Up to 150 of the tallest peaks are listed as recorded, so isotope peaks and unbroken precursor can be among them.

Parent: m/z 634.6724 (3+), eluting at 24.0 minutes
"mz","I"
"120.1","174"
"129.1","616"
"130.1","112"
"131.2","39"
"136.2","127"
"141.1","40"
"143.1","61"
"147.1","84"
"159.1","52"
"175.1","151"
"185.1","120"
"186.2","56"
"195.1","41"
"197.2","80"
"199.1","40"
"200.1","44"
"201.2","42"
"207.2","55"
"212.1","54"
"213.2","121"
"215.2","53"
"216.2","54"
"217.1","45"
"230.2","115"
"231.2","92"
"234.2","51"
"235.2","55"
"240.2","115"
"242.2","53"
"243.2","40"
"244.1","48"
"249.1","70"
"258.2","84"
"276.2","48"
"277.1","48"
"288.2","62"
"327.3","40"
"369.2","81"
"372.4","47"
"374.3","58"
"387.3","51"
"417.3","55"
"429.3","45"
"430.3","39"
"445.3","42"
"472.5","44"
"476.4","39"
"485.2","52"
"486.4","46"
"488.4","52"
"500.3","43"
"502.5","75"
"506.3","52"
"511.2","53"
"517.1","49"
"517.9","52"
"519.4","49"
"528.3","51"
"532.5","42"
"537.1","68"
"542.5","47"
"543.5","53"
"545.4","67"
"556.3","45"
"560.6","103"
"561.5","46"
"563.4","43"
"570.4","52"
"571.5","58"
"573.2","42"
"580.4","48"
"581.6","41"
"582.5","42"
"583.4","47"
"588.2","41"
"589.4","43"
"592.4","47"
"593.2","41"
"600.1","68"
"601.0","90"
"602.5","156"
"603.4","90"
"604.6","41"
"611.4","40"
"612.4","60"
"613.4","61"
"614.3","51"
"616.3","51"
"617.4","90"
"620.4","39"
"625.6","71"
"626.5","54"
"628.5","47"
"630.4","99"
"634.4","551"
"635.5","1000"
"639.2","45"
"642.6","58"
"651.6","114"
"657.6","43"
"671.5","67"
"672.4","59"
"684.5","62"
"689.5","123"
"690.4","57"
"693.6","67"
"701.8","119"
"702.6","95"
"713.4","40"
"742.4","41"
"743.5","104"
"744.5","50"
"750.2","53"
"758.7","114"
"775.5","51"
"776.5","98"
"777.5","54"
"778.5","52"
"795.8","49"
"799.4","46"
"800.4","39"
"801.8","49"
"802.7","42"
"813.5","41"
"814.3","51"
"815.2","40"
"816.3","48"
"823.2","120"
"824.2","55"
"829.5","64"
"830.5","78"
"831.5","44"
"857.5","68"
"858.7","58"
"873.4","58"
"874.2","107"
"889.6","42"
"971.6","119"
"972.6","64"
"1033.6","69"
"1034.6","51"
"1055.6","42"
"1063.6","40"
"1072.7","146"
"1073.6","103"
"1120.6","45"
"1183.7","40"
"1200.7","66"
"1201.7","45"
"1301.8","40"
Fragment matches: 129.1 a1, 175.1 y1, 230.2 a2, 240.2 b2-H2O, 258.2 b2, 369.2 b3-H2O, 374.3 y3, 387.3 b3, 500.3 b4, 502.5 y4, 537.1 y9 2+, 580.4 b10 2+, 601.0 y10 2+, 613.4 y5-NH3, 630.4 y5, 651.6 y11 2+, 701.8 y12 2+, 743.5 y6, 744.5 y6 M+1, 758.7 y13 2+, 823.2 y14 2+, 830.5 b7, 831.5 b7 M+1, 857.5 y7, 873.4 y15 2+, 971.6 y8, 972.6 y8 M+1, 1055.6 y9-NH3, 1072.7 y9, 1073.6 y9 M+1, 1183.7 y10-NH3, 1200.7 y10, 1201.7 y10 M+1, 1301.8 y11
Interpretation: (cam)-VTELTTQTNNLQQAKR - probable, 85%
Modified residues: carbamidomethylation on the N-terminus
Elemental formula: C78H136N26O29
Calculated monoisotopic mass: 1900.9967 Da
Error: -0.7 ppm
Share of listed intensity explained: 29%
Cleavages seen: 14 of 15
Measured neutral mass: 1900.995 Da

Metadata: The sample was obtained from Exaiptasia diaphana. Digest: trypsin. Spectra from Orbitrap Fusion Lumos, fragmentation method HCD. Expect fragment mass errors of up to 0.5 m/z.